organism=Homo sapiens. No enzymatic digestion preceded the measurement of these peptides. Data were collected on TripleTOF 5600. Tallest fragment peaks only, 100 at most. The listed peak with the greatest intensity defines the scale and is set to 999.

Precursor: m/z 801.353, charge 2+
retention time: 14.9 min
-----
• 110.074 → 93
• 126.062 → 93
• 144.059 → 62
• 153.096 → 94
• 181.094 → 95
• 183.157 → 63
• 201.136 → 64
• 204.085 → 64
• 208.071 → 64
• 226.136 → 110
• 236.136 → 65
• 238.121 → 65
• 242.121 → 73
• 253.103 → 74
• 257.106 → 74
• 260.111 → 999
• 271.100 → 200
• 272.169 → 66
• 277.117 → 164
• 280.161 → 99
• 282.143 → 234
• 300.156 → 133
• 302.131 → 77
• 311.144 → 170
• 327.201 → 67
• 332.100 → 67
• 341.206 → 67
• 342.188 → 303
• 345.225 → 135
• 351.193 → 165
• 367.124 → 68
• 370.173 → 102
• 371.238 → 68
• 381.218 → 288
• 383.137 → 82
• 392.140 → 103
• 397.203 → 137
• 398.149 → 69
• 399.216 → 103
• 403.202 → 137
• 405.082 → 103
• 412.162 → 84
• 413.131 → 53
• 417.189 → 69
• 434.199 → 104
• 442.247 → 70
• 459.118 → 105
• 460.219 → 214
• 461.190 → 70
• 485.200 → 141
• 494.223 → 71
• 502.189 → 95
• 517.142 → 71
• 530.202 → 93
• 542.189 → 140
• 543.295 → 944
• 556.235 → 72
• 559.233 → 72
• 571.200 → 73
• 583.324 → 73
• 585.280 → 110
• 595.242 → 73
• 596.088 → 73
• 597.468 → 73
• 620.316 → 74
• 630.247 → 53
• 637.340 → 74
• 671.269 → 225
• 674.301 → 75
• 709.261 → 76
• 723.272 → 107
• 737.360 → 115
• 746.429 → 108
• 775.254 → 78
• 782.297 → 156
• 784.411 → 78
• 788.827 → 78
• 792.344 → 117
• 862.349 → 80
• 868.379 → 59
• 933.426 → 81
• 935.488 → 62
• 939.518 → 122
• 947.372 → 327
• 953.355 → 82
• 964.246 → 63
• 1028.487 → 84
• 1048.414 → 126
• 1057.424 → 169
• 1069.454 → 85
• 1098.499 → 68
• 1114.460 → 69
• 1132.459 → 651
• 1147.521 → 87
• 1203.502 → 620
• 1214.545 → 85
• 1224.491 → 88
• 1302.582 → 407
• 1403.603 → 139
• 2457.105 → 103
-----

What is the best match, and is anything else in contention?
TPTVAGQFEDADVDH (99%)

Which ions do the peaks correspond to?
H immonium	110.074
b2-H2O	181.094
y2	271.100
b3-H2O	282.143
b3	300.156
y3	370.173
b4-H2O	381.218
b4	399.216
y4	485.200
y5	556.235
b7-H2O	637.340
y6	671.269
y7-H2O	782.297
b8-H2O	784.411
p-H2O(2+)	792.344
y8	947.372
b10-H2O	1028.487
y9-H2O	1057.424
y10-H2O	1114.460
y10	1132.459
y11	1203.502
b12-H2O	1214.545
y12	1302.582
y13	1403.603